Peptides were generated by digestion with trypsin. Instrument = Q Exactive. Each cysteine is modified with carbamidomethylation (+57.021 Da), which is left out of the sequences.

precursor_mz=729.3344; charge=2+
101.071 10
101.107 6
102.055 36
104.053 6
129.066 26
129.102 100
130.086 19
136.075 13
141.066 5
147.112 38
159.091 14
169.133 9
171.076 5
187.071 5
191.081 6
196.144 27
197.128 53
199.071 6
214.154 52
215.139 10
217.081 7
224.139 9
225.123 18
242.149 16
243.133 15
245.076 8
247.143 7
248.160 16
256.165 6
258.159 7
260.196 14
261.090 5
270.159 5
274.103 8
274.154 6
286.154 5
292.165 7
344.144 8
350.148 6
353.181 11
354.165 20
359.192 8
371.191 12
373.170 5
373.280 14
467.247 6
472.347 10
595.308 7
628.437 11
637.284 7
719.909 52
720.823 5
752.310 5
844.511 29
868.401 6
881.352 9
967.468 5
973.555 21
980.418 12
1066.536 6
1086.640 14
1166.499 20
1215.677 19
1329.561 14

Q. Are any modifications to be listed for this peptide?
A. No reportable modification.

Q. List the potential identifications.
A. KYWVEDMEETK (near certain, 99%)

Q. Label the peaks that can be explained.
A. a1+ at 101.107 | imm(E) at 102.055 | imm(M) at 104.053 | y1-H2O+ at 129.102 | y1-NH3+ at 130.086 | imm(Y) at 136.075 | y1+ at 147.112 | imm(W) at 159.091 | y2+ at 248.160 | b2-H2O+ at 274.154 | b2+ at 292.165 | int(VED) at 344.144 | y3-H2O+ at 359.192 | y5+ at 637.284 | precursor-NH3++ at 720.823 | y6+ at 752.310 | y7+ at 881.352 | y8+ at 980.418 | y9+ at 1166.499 | y10+ at 1329.561
Likely interfering peptide: QIELESEGVVLLK/2 at m/z 728.92, with b2+ at 242.149 | y2+ at 260.196 | b3+ at 371.191 | y3+ at 373.280 | y4+ at 472.347 | y6+ at 628.437 | y8+ at 844.511 | y9+ at 973.555 | y10+ at 1086.640 | y11+ at 1215.677